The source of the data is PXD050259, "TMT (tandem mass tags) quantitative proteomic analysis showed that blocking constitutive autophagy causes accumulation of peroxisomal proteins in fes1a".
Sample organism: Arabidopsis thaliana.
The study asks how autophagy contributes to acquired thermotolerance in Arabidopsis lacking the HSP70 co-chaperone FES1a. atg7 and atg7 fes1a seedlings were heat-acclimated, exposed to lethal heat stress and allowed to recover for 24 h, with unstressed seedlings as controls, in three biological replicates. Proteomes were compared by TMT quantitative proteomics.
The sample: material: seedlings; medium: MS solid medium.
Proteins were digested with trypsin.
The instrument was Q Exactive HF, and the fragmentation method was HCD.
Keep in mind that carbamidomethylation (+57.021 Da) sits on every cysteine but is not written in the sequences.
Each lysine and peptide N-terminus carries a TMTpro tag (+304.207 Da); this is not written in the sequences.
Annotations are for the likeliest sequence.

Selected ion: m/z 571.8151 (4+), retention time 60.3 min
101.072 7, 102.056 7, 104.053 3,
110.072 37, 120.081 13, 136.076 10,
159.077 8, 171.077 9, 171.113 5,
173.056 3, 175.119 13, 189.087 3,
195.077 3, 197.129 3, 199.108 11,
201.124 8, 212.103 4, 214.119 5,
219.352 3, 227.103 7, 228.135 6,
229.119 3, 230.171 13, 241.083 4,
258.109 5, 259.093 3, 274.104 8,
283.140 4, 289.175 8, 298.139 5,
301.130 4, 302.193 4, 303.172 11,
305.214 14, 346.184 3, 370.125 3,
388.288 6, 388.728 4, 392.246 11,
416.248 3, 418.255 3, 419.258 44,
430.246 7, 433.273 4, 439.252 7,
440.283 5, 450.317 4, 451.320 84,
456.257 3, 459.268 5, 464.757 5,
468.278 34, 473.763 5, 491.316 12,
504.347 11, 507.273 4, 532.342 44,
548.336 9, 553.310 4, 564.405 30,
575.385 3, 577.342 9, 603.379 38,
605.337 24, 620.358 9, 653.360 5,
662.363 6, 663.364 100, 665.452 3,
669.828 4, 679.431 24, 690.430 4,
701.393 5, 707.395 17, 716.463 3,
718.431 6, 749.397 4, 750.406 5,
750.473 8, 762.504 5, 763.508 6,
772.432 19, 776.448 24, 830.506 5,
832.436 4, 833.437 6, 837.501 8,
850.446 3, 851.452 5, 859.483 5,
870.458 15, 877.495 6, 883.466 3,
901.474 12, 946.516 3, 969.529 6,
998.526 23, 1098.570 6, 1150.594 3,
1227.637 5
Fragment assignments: 175.119 is y1 | 707.395 is y6 | 870.458 is y7 | 969.529 is y8 | 1098.570 is y9 | 419.258 is b1 | 532.342 is b2 | 603.379 is b3 | 716.463 is b4 | 830.506 is b6 | 456.257 is y4-NH3 | 553.310 is y5-NH3 | 669.828 is y11-NH3(2+) | 832.436 is y15-H2O(2+) | 504.347 is a2 | 575.385 is a3 | 214.119 is GGV internal | 228.135 is IGG internal | 283.140 is PNA internal | 101.072 is immonium Q | 102.056 is immonium E | 110.072 is immonium H | 136.076 is immonium Y | 305.214 is intact tag
Peptide: NIAIGGVQEEVYHPNALR - 99%
Modifications: only the fixed ones; Molecular formula: C95[13C]7H163N27[15N]2O30; Calculated mass: 2283.2296 Da; Precursor mass error: +0.7 ppm; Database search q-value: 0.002; Precursor neutral mass: 2283.231 Da
Further peaks fit a co-eluting peptide: SVGDLTSADLK (3+, m/z 572.00): 451.320 is y1 | 491.316 is b2 | 548.336 is b3 | 564.405 is y2 | 663.364 is b4 | 679.431 is y3 | 750.473 is y4 | 776.448 is b5 | 837.501 is y5 | 877.495 is b6 | 1150.594 is b9